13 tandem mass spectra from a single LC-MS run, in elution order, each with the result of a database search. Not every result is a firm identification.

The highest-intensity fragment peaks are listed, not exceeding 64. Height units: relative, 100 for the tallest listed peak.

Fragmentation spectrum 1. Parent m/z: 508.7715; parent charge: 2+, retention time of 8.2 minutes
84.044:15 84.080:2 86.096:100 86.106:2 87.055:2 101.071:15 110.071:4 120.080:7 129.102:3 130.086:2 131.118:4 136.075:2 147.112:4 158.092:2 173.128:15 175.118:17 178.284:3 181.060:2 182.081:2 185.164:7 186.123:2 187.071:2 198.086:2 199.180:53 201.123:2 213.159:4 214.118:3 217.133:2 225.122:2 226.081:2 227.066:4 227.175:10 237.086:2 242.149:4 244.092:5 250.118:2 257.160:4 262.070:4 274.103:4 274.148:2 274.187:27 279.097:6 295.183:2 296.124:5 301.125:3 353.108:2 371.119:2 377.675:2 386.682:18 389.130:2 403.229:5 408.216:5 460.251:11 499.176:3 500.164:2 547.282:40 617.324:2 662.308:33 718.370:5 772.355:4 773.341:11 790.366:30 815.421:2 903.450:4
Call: LLQDSGEVR - 0.99
Matched peaks: {"y1 +R": 175.12, "y2 +V": 274.19, "y3 +E": 403.23, "y4 +G": 460.25, "y5 +S": 547.28, "y5++": 274.15, "y6 +D": 662.31, "y7 +Q": 790.37, "y8 +L": 903.45, "b2 +LL": 227.18, "y1-NH3": 158.09, "y2-NH3": 257.16, "y7-H2O": 772.36, "y7-NH3": 773.34, "y7-H2O++": 386.68, "a2": 199.18, "internal-GE": 187.07, "internal-LQ": 242.15, "internal-QD": 244.09, "internal-SGE": 274.10, "internal-DSGE": 389.13, "immonium E-H2O": 84.04, "immonium L/I": 86.10, "immonium Q": 101.07}

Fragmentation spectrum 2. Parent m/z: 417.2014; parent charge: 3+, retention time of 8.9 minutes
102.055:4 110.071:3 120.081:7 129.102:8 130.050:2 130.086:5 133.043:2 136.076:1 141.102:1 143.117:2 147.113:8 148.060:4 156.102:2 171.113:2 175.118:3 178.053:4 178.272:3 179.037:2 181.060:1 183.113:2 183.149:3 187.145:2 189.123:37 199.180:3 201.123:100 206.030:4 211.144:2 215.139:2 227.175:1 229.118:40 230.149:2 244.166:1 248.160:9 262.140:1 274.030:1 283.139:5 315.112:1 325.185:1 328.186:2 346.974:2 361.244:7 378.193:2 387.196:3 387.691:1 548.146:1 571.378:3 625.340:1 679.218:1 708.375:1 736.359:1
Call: EQM(+15.99)C(+57.02)NPIITK - 0.70
Matched peaks: {"y1 +K": 147.11, "y2 +T": 248.16, "y3 +I": 361.24, "y5 +PI": 571.38, "b5": 679.22, "y1-H2O": 129.10, "y1-NH3": 130.09, "y2-H2O": 230.15, "b4-NH3": 548.15, "a1": 102.06, "immonium C(cam)": 133.04}

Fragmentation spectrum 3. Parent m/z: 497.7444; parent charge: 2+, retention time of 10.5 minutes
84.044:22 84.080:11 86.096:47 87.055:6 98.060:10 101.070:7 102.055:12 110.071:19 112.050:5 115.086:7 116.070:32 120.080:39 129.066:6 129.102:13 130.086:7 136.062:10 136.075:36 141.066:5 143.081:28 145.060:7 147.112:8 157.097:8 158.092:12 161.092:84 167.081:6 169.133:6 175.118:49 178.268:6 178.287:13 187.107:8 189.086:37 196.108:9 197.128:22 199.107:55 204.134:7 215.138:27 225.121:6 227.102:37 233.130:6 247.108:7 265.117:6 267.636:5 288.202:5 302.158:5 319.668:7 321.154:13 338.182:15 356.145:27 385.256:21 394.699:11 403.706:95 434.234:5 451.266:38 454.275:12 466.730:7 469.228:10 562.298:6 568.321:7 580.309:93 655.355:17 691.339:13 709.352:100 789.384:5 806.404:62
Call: TSPEELYR - 0.99
Matched peaks: {"y1 +R": 175.12, "y2 +Y": 338.18, "y3 +L": 451.27, "y4 +E": 580.31, "y5 +E": 709.35, "y6 +P": 806.40, "y6++": 403.71, "b2 +TS": 189.09, "y1-NH3": 158.09, "y2-NH3": 321.15, "y4-H2O": 562.30, "y5-H2O": 691.34, "y6-NH3": 789.38, "y6-H2O++": 394.70, "a2": 161.09, "internal-PE-CO": 199.11, "internal-PE": 227.10, "internal-PEE": 356.15, "internal-PEEL": 469.23, "immonium E-H2O": 84.04, "immonium L/I": 86.10, "immonium E": 102.06, "immonium Y": 136.08}

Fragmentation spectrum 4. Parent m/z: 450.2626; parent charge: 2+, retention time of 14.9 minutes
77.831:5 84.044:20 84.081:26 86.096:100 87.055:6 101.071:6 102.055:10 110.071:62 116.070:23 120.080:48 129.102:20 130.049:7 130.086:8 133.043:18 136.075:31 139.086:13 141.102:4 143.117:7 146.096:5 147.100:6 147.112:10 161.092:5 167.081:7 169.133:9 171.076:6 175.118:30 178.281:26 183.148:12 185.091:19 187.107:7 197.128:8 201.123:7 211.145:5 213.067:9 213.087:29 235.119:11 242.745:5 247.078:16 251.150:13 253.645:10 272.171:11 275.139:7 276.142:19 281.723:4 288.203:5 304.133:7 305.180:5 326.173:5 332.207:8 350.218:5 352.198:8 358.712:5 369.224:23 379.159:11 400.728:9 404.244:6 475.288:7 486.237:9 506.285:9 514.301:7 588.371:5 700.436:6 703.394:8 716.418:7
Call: VPDIAVGTK - 0.95
Matched peaks: {"y1 +K": 147.11, "y3 +GT": 305.18, "y4 +V": 404.24, "y5 +A": 475.29, "y6 +I": 588.37, "y7 +D": 703.39, "y7++": 352.20, "y8++ +P": 400.73, "b2 +VP": 197.13, "y1-H2O": 129.10, "y1-NH3": 130.09, "a2": 169.13, "immonium K-NH3": 84.08, "immonium L/I": 86.10}

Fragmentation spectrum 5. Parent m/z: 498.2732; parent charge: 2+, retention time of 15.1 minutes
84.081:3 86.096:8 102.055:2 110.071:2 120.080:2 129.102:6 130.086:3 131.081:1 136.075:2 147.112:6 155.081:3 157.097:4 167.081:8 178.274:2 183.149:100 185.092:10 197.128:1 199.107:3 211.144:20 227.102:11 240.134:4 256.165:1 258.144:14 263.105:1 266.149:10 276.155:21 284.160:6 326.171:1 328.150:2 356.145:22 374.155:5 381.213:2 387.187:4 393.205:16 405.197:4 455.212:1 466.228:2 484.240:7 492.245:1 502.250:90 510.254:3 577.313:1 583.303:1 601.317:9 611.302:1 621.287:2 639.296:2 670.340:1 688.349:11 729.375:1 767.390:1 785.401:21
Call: PLPSVPEEK - 0.99
Matched peaks: {"y1 +K": 147.11, "y2 +E": 276.16, "y3 +E": 405.20, "y4 +P": 502.25, "y5 +V": 601.32, "y6 +S": 688.35, "y7 +P": 785.40, "y7++": 393.21, "b2 +PL": 211.14, "y1-H2O": 129.10, "y1-NH3": 130.09, "y2-H2O": 258.14, "y3-H2O": 387.19, "y4-H2O": 484.24, "y5-H2O": 583.30, "y6-H2O": 670.34, "y7-H2O": 767.39, "a2": 183.15, "internal-PS-CO": 157.10, "internal-PS-H2O": 167.08, "internal-PS": 185.09, "internal-VP": 197.13, "internal-PE-CO": 199.11, "internal-PE": 227.10, "internal-PSV-H2O": 266.15, "internal-PSV": 284.16, "internal-VPE": 326.17, "internal-PEE": 356.15, "internal-PSVP": 381.21, "internal-VPEE": 455.21, "internal-PSVPE": 510.25, "internal-PSVPEE": 639.30, "immonium K-NH3": 84.08, "immonium L/I": 86.10, "immonium E": 102.06}

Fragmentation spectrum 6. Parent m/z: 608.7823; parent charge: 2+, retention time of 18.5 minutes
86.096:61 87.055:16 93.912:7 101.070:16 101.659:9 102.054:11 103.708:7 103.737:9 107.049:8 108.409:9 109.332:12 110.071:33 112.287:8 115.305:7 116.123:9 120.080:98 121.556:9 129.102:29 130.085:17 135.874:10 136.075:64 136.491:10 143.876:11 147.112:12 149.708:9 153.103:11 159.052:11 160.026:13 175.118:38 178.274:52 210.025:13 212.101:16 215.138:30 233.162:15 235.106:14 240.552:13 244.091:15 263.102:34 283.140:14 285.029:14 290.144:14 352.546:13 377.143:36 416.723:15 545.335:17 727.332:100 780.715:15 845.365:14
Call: FDNLPNPEDR - 0.98
Matched peaks: {"y1 +R": 175.12, "y2 +D": 290.14, "y6": 727.33, "b2 +FD": 263.10, "b3 +N": 377.14, "a2": 235.11, "immonium L/I": 86.10, "immonium N": 87.06, "immonium E": 102.05, "immonium F": 120.08}

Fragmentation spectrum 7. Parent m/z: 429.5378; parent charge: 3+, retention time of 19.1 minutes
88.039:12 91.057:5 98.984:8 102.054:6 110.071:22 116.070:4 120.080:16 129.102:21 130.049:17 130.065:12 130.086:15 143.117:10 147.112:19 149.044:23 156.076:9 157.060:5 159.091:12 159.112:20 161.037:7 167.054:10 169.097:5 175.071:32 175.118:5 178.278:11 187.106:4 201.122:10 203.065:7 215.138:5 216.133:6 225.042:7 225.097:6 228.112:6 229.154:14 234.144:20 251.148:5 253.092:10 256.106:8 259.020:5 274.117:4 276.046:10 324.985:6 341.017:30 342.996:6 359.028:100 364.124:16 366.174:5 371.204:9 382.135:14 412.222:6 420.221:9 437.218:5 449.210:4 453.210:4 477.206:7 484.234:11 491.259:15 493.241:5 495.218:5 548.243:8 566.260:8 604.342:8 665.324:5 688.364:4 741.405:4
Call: DSVEDHLAWSK - 0.99
Matched peaks: {"y1 +K": 147.11, "y2 +S": 234.14, "y3 +W": 420.22, "y4 +A": 491.26, "y5 +L": 604.34, "y6 +H": 741.41, "y6++": 371.20, "y8++ +ED": 493.24, "b2 +DS": 203.07, "y1-H2O": 129.10, "y1-NH3": 130.09, "y2-H2O": 216.13, "y8-H2O++": 484.23, "a1": 88.04, "a2": 175.07, "internal-EDH-H2O": 364.12, "internal-DHL": 366.17, "internal-EDH": 382.14, "internal-EDHL": 495.22, "immonium E": 102.05, "immonium H": 110.07, "immonium W": 159.09}

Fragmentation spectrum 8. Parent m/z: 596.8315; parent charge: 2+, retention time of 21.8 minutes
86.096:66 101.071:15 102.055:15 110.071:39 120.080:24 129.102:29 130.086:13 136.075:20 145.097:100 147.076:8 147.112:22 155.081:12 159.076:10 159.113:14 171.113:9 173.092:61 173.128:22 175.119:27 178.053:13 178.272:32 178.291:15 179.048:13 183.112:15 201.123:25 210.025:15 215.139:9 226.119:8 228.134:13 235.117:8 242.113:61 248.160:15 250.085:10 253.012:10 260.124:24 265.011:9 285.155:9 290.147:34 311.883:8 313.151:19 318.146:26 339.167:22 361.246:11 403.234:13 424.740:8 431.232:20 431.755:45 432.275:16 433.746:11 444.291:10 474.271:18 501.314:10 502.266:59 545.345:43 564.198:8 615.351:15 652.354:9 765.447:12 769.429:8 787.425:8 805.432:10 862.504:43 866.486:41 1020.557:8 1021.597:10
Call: TASAPGYLAITK - 0.99
Matched peaks: {"y1 +K": 147.11, "y2 +T": 248.16, "y3 +I": 361.25, "y4 +A": 432.28, "y7 +GYL": 765.45, "y8 +P": 862.50, "y8++": 431.76, "y10 +SA": 1020.56, "b2 +TA": 173.09, "b3 +S": 260.12, "y1-H2O": 129.10, "y1-NH3": 130.09, "b2-H2O": 155.08, "b3-H2O": 242.11, "b4-H2O": 313.15, "a2": 145.10, "internal-AS": 159.08, "internal-IT": 215.14, "internal-APG": 226.12, "internal-PGY": 318.15, "internal-PGYLA": 502.27, "internal-PGYLAI": 615.35, "immonium L/I": 86.10, "immonium Y": 136.08}

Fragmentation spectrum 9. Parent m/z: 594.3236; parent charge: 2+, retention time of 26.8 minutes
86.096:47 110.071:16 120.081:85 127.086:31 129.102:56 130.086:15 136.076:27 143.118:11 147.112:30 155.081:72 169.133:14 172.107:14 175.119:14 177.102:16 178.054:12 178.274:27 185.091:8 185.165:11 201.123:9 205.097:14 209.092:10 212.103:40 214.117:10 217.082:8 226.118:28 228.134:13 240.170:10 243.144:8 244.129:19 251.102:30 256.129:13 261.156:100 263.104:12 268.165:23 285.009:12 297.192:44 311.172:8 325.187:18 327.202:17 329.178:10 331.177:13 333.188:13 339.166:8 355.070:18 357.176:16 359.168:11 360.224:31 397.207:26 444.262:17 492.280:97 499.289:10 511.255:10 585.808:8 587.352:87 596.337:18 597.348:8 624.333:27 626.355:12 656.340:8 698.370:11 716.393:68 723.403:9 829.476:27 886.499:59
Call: FGPGLEGGLVNK - 0.99
Matched peaks: {"y1 +K": 147.11, "y2 +N": 261.16, "y3 +V": 360.22, "y6 +GGL": 587.35, "y7 +E": 716.39, "y8 +L": 829.48, "y9 +G": 886.50, "y10++ +P": 492.28, "b2 +FG": 205.10, "b4 +PG": 359.17, "y1-H2O": 129.10, "y1-NH3": 130.09, "y2-H2O": 243.14, "y2-NH3": 244.13, "a2": 177.10, "a4": 331.18, "parent-NH3++": 585.81, "internal-GP-CO": 127.09, "internal-GP": 155.08, "internal-GPG": 212.10, "internal-VN": 214.12, "internal-GGL": 228.13, "internal-PGL": 268.17, "internal-GPGL": 325.19, "internal-LVN": 327.20, "internal-GLEG": 357.18, "internal-PGLE": 397.21, "immonium L/I": 86.10, "immonium F": 120.08}

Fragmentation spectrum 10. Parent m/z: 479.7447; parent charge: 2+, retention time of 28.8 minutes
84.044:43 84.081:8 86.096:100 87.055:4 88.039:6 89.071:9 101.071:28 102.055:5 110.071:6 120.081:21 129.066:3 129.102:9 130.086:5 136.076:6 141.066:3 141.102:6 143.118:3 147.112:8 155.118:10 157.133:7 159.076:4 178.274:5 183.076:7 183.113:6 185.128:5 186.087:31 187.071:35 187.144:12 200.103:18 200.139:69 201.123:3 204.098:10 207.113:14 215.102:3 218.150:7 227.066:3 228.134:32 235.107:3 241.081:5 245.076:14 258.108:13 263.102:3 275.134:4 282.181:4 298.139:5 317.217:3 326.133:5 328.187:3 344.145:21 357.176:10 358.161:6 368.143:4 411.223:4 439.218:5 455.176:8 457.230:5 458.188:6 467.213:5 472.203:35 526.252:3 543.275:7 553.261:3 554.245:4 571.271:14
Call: NIEDVIAQG - 0.99
Matched peaks: {"y2 +QG": 204.10, "y3 +A": 275.13, "b2 +NI": 228.13, "b3 +E": 357.18, "b4 +D": 472.20, "b5 +V": 571.27, "y2-H2O": 186.09, "y2-NH3": 187.07, "y3-NH3": 258.11, "b4-NH3": 455.18, "b5-H2O": 553.26, "b5-NH3": 554.25, "a1": 87.06, "a2": 200.14, "a5": 543.28, "internal-IA-CO": 157.13, "internal-IA": 185.13, "internal-AQ": 200.10, "internal-DV": 215.10, "internal-ED-H2O": 227.07, "internal-ED": 245.08, "internal-EDV-H2O": 326.13, "internal-DVI": 328.19, "internal-EDV": 344.15, "internal-IED": 358.16, "internal-IEDV": 457.23, "immonium E-H2O": 84.04, "immonium L/I": 86.10, "immonium D": 88.04, "immonium Q": 101.07, "immonium E": 102.06}

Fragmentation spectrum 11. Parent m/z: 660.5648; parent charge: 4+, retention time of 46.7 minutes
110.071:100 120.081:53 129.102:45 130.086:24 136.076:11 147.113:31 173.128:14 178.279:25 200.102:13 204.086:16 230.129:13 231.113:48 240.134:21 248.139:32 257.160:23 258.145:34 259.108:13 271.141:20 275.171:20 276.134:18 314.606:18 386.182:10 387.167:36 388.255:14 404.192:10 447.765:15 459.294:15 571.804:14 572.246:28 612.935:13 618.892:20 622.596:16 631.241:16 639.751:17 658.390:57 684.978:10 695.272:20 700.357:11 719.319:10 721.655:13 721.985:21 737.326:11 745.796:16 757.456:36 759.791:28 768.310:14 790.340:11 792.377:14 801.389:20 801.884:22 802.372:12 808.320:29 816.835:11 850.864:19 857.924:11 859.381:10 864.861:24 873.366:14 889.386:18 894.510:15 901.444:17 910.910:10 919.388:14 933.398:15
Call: QFQADFTSLSDQEPLHVAQALQK + a calcium ion in place of two protons (+37.947 Da) (site open) - 0.90
Matched peaks: {"y1 +K": 147.11, "y2 +Q": 275.17, "y3 +L": 388.26, "y4 +A": 459.29, "y6 +AQ": 658.39, "y7 +V": 757.46, "y8 +H": 894.51, "y8++": 447.77, "y12++": 700.36, "y14++ +SD": 801.39, "y15++ +L": 857.92, "y16++ +S": 901.44, "b2 +QF": 276.13, "b3 +Q": 404.19, "b6 +ADF": 737.33, "y1-H2O": 129.10, "y1-NH3": 130.09, "y2-H2O": 257.16, "y2-NH3": 258.15, "y14-H2O++": 792.38, "b2-NH3": 259.11, "b3-H2O": 386.18, "b3-NH3": 387.17, "b5-H2O": 572.25, "b6-H2O": 719.32, "b16-NH3++": 933.40, "a2": 248.14, "internal-QA": 200.10, "internal-AQA": 271.14, "immonium H": 110.07, "immonium F": 120.08, "y14++ M+1": 801.88}

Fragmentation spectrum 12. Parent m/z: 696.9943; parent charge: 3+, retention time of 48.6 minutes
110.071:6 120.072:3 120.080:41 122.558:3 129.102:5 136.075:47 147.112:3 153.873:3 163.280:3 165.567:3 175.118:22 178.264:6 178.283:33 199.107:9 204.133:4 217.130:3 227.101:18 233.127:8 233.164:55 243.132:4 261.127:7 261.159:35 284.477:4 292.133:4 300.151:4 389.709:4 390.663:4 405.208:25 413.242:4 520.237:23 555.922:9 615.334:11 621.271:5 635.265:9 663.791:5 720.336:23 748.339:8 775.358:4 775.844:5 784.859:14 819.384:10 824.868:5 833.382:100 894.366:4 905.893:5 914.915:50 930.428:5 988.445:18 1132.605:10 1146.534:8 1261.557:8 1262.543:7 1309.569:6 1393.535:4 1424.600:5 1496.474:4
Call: IFYPEIEEVQALDDTER + a sodium ion in place of a proton (+21.982 Da) (site open) - 0.90
Matched peaks: {"y1 +R": 175.12, "y3 +TE": 405.21, "y4 +D": 520.24, "y5 +D": 635.27, "y6 +L": 748.34, "y7 +A": 819.38, "y11++": 663.79, "y12++ +I": 720.34, "y13++ +E": 784.86, "y14++ +P": 833.38, "y14+++": 555.92, "y15++ +Y": 914.92, "y16++ +F": 988.45, "b2 +IF": 261.16, "y8-NH3": 930.43, "y11-NH3": 1309.57, "y13-H2O++": 775.84, "y14-NH3++": 824.87, "a2": 233.16, "internal-PE-CO": 199.11, "internal-PE": 227.10, "internal-EI": 243.13, "immonium F": 120.08, "immonium Y": 136.08}

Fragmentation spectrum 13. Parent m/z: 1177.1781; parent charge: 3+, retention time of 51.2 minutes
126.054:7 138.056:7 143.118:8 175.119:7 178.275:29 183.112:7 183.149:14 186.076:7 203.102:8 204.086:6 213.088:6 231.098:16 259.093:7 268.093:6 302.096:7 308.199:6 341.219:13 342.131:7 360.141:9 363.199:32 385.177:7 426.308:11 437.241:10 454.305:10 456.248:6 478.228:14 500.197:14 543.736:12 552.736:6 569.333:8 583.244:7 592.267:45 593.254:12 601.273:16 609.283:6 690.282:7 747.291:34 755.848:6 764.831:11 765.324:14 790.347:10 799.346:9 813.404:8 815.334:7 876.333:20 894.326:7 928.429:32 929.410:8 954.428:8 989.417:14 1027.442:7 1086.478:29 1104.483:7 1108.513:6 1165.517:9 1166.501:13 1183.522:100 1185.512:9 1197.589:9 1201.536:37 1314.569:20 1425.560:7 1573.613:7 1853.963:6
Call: unassigned

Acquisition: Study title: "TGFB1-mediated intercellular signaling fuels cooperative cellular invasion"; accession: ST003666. Sample organism: Homo sapiens. Experimental condition: material: conditioned medium; strain: follower subpopulation. Protein cleavage by trypsin. Tandem mass spectra were obtained on Thermo Orbitrap Fusion Lumos Tribrid by means of HCD fragmentation.